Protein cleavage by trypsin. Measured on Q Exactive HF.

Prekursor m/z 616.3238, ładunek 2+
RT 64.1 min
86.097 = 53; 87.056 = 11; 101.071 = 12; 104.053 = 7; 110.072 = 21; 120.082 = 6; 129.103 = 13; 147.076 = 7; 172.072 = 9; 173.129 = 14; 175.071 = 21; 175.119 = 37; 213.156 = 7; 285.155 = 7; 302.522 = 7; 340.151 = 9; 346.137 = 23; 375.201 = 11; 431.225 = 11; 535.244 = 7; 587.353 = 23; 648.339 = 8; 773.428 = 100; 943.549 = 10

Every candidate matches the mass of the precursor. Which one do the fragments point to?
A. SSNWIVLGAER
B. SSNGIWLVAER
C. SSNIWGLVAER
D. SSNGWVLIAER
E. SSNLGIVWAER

B fits best. Tally of matched b and y ions: 4 for A, 7 for B, 5 for C, 5 for D and 5 for E.

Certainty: firm, 99%
Peak labels: 773.428 (y6+), 86.097 (imm. L/I), 175.119 (y1+), 346.137 (b4+), 587.353 (y5+), 175.071 (b2+), 375.201 (y3+), 87.056 (imm. N), 943.549 (y8+), 172.072 (internal-NG), 147.076 (a2+), 285.155 (internal-NGI)